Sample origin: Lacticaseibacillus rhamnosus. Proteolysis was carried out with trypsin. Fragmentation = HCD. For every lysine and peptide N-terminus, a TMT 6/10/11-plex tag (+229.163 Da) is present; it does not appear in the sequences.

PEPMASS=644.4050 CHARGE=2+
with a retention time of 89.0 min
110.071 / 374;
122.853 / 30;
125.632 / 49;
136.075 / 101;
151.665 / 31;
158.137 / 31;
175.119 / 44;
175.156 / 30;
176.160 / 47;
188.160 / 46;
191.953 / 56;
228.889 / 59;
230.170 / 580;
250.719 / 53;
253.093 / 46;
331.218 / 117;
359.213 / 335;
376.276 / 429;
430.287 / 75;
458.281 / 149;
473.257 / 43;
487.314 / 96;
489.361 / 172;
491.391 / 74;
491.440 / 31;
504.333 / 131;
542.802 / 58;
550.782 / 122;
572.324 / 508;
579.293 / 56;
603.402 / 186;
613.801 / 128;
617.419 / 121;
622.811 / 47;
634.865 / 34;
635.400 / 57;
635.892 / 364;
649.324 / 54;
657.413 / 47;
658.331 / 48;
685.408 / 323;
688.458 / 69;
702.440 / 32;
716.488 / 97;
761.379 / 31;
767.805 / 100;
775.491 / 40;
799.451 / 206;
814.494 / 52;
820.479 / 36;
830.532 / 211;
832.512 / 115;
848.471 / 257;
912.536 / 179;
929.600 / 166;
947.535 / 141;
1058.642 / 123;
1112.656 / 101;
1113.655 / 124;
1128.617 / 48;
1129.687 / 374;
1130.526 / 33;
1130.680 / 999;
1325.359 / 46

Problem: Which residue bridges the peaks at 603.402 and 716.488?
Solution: Observed difference: 113.086. Matching residue: leucine or isoleucine (L/I). Residue mass: 113.084.

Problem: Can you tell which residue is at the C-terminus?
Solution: Lysine, i.e. K.

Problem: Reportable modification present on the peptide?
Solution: No, none.

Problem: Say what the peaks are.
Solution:
cleaved tag 230.170
a1 331.218
b1 359.213
y1 376.276
a2 430.287
b2 458.281
y2 489.361
b3 572.324
y3 603.402
parent-H2O++ 635.400
parent-NH3++ 635.892
a4 657.413
b4 685.408
y4 716.488
b5 799.451
y5 830.532
b6 912.536
y6 929.600

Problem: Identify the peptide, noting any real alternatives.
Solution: EVNLNIK - 99%

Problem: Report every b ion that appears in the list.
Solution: b1, b2, b3, b4, b5 and b6.

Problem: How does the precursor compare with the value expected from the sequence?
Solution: Referenced to the computed m/z of 644.4055, the error is -0.7 ppm.